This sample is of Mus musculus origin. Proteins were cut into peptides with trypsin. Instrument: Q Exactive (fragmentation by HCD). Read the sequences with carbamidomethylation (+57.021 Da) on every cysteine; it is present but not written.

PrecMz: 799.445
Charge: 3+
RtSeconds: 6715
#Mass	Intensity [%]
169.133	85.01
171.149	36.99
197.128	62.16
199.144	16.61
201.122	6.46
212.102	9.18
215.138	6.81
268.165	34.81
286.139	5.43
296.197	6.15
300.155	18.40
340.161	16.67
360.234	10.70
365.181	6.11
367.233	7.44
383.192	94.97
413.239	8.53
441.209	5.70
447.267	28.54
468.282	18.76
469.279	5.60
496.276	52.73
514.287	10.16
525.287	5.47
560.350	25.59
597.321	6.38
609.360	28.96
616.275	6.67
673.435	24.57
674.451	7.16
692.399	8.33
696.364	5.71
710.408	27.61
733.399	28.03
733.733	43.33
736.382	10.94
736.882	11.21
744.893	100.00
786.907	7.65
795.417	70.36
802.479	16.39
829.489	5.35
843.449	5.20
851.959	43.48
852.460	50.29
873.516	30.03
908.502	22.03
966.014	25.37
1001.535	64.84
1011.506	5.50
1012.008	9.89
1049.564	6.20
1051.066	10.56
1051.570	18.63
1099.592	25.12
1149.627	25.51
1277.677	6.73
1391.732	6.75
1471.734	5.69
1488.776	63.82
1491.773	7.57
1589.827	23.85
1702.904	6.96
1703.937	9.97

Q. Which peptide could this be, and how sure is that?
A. VVPVADIITPNQFEAELLSGRK (99%)

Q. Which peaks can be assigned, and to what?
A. int(VP-CO) = 169.133 | a2+ = 171.149 | int(VP) = 197.128 | b2+ = 199.144 | int(LS) = 201.122 | int(PN) = 212.102 | int(IT) = 215.138 | int(PVA) = 268.165 | int(VAD) = 286.139 | b3+ = 296.197 | int(ADI) = 300.155 | int(PNQ) = 340.161 | y3+ = 360.234 | int(VPVA) = 367.233 | int(PVAD) = 383.192 | int(ADII) = 413.239 | int(TPNQ) = 441.209 | y4+ = 447.267 | int(PVADI) = 496.276 | y5+ = 560.350 | int(PVADII) = 609.360 | int(PNQFE) = 616.275 | y6+ = 673.435 | y12++ = 696.364 | y20+++ = 733.399 | y20+++ iso1 = 733.733 | y13-NH3++ = 736.382 | y13-NH3++ iso1 = 736.882 | y13++ = 744.893 | y14-NH3++ = 786.907 | y14++ = 795.417 | y7+ = 802.479 | y15-NH3++ = 843.449 | y15++ = 851.959 | y15++ iso1 = 852.460 | y8+ = 873.516 | y16++ = 908.502 | y17++ = 966.014 | y18++ = 1001.535 | y19++ = 1051.066 | y19++ iso1 = 1051.570 | y20++ = 1099.592 | y10+ = 1149.627 | y11+ = 1277.677 | y12+ = 1391.732 | y13+ = 1488.776 | y14+ = 1589.827 | y15+ = 1702.904